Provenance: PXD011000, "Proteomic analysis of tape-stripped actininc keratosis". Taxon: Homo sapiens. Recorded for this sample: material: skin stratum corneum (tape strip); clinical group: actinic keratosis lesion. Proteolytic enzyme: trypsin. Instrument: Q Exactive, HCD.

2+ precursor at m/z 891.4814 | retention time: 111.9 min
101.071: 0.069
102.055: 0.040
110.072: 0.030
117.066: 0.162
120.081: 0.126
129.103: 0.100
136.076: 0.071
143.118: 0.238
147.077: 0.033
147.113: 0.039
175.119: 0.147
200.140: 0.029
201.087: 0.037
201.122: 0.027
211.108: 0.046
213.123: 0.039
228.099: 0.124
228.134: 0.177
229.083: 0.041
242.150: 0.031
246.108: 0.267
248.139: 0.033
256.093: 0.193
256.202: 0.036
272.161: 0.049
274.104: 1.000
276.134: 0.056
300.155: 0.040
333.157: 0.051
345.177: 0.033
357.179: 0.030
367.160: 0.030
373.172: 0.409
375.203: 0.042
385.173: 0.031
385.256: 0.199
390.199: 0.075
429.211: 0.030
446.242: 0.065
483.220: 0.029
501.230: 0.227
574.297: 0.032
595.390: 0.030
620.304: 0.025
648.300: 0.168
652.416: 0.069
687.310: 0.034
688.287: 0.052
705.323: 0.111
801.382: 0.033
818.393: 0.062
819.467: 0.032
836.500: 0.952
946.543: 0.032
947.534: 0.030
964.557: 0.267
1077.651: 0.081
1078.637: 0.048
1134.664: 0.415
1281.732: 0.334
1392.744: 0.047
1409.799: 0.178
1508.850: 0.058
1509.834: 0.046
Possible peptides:
- [+57.0215]-SEVQFGLQPSGPLPLR | 55%
- SE[+57.0215]VQFGLQPSGPLPLR | 15%
The site of the modification is ambiguous.
Precursor neutral mass: 1780.948 Da
Identified fragments (best match): 175.12 y(1) | 385.26 y(3) | 595.39 y(5) | 652.42 y(6) | 836.50 y(8) | 964.56 y(9) | 1077.65 y(10) | 1134.66 y(11) | 1281.73 y(12) | 1409.80 y(13) | 1508.85 y(14) | 274.10 b(2) | 373.17 b(3) | 501.23 b(4) | 648.30 b(5) | 705.32 b(6) | 946.54 y(9)-H2O | 947.53 y(9)-NH3 | 256.09 b(2)-H2O | 483.22 b(4)-H2O | 687.31 b(6)-H2O | 688.29 b(6)-NH3 | 801.38 b(7)-NH3 | 117.07 a(1) | 246.11 a(2) | 345.18 a(3) | 620.30 a(5) | 200.14 int. VQ-CO | 228.13 int. VQ | 242.15 int. LQ | 248.14 int. QF-CO | 276.13 int. QF | 333.16 int. QFG | 357.18 int. EVQ | 375.20 int. VQF | 446.24 int. QFGL | 101.07 Q immonium | 102.06 E immonium | 120.08 F immonium